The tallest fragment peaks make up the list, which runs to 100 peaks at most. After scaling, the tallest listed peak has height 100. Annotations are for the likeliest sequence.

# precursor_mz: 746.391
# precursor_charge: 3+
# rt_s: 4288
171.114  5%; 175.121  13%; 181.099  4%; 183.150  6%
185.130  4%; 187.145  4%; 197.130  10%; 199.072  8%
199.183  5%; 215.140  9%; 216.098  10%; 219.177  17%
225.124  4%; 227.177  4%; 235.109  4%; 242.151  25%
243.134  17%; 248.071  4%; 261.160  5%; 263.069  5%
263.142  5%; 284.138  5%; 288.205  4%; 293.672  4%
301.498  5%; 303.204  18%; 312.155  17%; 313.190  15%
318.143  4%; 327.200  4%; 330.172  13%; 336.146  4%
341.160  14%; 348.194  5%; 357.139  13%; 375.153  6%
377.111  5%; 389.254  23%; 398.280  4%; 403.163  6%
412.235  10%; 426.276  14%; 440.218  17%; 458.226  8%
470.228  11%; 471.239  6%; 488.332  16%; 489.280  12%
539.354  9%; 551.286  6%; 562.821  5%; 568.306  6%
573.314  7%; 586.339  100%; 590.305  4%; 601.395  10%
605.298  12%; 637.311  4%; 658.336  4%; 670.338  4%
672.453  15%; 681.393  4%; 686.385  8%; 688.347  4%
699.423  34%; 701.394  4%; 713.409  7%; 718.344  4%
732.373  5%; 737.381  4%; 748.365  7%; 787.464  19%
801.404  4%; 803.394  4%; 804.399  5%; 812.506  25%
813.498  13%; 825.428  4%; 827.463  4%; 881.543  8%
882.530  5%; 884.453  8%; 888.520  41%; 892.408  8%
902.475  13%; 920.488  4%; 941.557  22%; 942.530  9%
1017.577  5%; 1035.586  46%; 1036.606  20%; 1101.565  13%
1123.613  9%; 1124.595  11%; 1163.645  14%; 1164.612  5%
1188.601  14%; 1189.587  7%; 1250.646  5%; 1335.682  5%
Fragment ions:
- 586.339: y5+
- 699.423: y6+
- 242.151: b3+
- 812.506: y7+
- 941.557: y8+
- 303.204: y3+
- 313.190: b4+
- 1188.601: y10+
- 341.160: int. PWG
- 426.276: b5+
- 1101.565: y9+
- 902.475: b9+
- 489.280: y4+
- 539.354: b6+
- 686.385: b7+
- 884.453: b9-H2O+
- 551.286: y9++
- 403.163: int. C[+57.0215]EL
- 377.111: int. SC[+57.0215]E
- 1335.682: y11+
- 398.280: a5+
- 801.404: b8+
- 293.672: y5++
Possible identities:
#1 AAVALLM[+15.9949]DTFSC[+57.0215]ELLPWGVK - 99%
Mods: oxidation on M7 and carbamidomethylation on C12
Molecular formula: C102H161N23O29S2
Calculated monoisotopic mass: 2236.1272 Da
Explained intensity: 36%
Cleavages seen: 15 of 19
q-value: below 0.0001
Source protein: 11-beta-hydroxysteroid dehydrogenase type 2 (HSD11B2, P80365)
Species: Homo sapiens
Observed mass: 2236.151 Da

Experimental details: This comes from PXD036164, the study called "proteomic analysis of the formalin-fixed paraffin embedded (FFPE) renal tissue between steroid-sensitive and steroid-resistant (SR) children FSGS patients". Material from Homo sapiens was analysed. The sample: material: kidney biopsy, formalin-fixed paraffin-embedded; clinical group: focal segmental glomerulosclerosis (children). Protease for the digest: trypsin. Fragment spectra were generated by HCD and measured on Q Exactive HF.